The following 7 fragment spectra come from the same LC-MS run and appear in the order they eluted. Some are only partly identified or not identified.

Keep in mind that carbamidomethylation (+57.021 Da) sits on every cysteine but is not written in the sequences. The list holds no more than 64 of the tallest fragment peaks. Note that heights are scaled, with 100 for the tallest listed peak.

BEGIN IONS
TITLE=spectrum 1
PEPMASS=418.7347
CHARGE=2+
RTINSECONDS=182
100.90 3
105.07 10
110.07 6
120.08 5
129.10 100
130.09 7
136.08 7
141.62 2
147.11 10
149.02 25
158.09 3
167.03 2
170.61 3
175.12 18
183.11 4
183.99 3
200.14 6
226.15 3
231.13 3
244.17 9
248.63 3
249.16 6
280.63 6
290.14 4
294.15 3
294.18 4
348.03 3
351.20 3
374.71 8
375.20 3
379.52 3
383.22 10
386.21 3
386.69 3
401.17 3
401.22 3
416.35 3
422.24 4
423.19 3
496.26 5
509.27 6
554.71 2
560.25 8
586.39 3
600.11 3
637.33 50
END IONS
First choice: AKGASAGFK 98%
Mass error: -0.4 ppm
Protein: Malate dehydrogenase (AXG93_3384s1160, A0A176WH29)
Residues: 32-40
Neutral mass: 835.455 Da
Annotation: immonium F at 120.08 | y1-H2O+ at 129.10 | y1-NH3+ at 130.09 | y1+ at 147.11 | b2-NH3+ at 183.11 | b2+ at 200.14 | y2+ at 294.18 | y3+ at 351.20 | y8-NH3++ at 374.71 | y8++ at 383.22 | y4+ at 422.24 | y5+ at 509.27 | y7+ at 637.33

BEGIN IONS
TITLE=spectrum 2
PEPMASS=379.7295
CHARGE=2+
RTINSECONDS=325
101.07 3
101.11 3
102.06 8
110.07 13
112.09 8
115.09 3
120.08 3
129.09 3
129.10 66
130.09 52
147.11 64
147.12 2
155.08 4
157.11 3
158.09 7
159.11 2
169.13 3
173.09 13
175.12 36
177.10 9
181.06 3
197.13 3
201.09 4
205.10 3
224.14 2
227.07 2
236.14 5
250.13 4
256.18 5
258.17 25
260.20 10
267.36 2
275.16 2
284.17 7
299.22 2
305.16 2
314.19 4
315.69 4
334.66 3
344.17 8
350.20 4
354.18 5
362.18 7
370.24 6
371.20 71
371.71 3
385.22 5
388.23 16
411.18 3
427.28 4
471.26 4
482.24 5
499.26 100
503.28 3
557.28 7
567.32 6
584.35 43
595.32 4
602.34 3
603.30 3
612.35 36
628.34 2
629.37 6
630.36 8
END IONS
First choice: unidentified
Neutral mass: 757.444 Da

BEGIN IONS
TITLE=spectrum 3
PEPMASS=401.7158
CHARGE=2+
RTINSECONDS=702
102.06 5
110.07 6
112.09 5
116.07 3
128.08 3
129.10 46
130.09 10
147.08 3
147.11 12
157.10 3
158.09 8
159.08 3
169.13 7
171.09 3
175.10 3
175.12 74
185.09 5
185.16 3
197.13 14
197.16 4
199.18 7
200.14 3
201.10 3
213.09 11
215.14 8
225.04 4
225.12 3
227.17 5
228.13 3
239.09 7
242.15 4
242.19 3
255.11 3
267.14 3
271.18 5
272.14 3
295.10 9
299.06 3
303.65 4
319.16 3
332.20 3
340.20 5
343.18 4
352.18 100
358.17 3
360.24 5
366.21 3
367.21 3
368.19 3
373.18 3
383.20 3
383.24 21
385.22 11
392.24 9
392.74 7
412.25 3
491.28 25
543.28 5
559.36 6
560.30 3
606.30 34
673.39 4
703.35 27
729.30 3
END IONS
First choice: VPDMGKR 80%
Neutral mass: 801.417 Da
Annotation: immonium R-NH3 at 112.09 | y1-NH3+ at 158.09 | a2+ at 169.13 | y1+ at 175.12 | int(PD-CO) at 185.09 | b2+ at 197.13 | int(PD) at 213.09 | y5++ at 303.65 | y6-H2O++ at 343.18 | y6++ at 352.18 | y4+ at 491.28 | y5+ at 606.30 | y6+ at 703.35

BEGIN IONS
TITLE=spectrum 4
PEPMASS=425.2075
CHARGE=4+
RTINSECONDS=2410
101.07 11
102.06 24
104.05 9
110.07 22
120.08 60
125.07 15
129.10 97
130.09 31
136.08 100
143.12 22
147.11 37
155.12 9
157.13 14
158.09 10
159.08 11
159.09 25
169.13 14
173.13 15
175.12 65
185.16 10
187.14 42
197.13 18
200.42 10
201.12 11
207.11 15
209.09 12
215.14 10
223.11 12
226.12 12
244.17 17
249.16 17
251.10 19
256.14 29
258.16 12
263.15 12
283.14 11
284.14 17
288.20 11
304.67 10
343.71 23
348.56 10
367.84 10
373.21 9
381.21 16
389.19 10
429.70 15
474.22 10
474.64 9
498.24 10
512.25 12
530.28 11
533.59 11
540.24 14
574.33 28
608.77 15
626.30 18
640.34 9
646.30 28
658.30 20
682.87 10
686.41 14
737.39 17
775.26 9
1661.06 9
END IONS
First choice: VPWVDDKGEM[+15.9949]HVNR 95%
Mass error: +1.0 ppm
Neutral mass: 1696.801 Da
Annotation: immonium E at 102.06 | immonium M at 104.05 | immonium H at 110.07 | y1-NH3+ at 158.09 | immonium W at 159.09 | a2+ at 169.13 | y1+ at 175.12 | b2+ at 197.13 | y4++ at 263.15 | y9+++ at 367.84 | y7++ at 429.70 | y13+++ at 533.59 | y10++ at 608.77 | y11-CH4SO++ at 626.30 | y11++ at 658.30

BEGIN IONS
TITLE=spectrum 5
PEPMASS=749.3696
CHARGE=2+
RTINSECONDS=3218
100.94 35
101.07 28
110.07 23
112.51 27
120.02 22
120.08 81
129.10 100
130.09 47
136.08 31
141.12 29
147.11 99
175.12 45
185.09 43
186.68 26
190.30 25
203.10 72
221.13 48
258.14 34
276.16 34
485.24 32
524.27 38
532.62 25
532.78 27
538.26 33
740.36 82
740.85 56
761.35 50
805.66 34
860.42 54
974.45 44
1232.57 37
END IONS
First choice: RQAEEFVNTFEK 98%
Mass error: -0.9 ppm
Neutral mass: 1496.725 Da
Annotation: immonium Q at 101.07 | immonium F at 120.08 | y1-H2O+ at 129.10 | y1-NH3+ at 130.09 | y1+ at 147.11 | y2-H2O+ at 258.14 | y2+ at 276.16 | b4+ at 485.24 | y4+ at 524.27 | b9++ at 538.26 | prec-H2O++ at 740.36 | prec-NH3++ at 740.85 | b6+ at 761.35 | b7+ at 860.42 | b8+ at 974.45

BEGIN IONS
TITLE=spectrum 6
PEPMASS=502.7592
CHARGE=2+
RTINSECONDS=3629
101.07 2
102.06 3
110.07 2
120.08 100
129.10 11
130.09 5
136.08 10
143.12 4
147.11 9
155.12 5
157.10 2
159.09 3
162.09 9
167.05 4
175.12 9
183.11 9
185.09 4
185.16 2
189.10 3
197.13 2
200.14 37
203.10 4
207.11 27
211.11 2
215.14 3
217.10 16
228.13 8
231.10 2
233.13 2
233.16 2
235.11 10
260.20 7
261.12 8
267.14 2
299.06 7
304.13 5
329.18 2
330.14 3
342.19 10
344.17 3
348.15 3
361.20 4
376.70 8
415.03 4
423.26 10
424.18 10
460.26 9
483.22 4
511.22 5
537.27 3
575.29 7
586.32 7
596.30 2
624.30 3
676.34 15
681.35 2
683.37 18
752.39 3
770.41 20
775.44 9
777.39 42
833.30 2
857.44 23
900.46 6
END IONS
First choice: FSSPYYLK 99%
Mass error: +2.4 ppm
Neutral mass: 1003.504 Da
Annotation: immonium F at 120.08 | y1-H2O+ at 129.10 | y1-NH3+ at 130.09 | immonium Y at 136.08 | y1+ at 147.11 | int(SP-CO) at 157.10 | int(SP) at 185.09 | a2+ at 207.11 | b2-H2O+ at 217.10 | int(PY-CO) at 233.13 | b2+ at 235.11 | y2+ at 260.20 | int(PY) at 261.12 | b3-H2O+ at 304.13 | int(SPY-H2O) at 330.14 | y5++ at 342.19 | int(SPY) at 348.15 | y6-H2O++ at 376.70 | y3+ at 423.26 | int(PYY) at 424.18 | int(SPYY) at 511.22 | int(PYYL) at 537.27 | y4+ at 586.32 | y5+ at 683.37 | y6-H2O+ at 752.39 | y6+ at 770.41 | y7+ at 857.44

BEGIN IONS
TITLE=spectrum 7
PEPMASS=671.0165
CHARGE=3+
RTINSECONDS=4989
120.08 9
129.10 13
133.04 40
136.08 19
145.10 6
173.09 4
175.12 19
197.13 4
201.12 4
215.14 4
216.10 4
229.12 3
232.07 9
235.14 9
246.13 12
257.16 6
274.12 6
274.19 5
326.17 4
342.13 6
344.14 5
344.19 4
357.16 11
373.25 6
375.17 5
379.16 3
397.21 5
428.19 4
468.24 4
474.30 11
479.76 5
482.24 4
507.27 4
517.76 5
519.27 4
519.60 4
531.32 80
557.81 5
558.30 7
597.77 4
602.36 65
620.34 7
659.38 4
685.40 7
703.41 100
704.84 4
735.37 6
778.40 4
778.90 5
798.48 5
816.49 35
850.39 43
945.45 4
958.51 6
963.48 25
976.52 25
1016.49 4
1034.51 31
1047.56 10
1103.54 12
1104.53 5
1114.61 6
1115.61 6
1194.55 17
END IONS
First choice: unknown
Neutral mass: 2010.028 Da

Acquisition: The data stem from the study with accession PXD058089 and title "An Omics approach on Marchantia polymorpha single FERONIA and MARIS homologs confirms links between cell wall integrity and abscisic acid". Sample organism: Marchantia polymorpha. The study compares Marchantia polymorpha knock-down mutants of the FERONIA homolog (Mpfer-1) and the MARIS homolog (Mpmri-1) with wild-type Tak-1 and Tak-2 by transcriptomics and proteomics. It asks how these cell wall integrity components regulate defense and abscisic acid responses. Experimental condition: run type: fraction series; material: thallus with rhizoids; pooled conditions: Tak-1, Tak-2, Mpfer-1, Mpmri-1; extract: strong cation exchange fractionation; fraction: SCX fraction 8. Proteolysis: trypsin. Setup: Q Exactive Plus, HCD.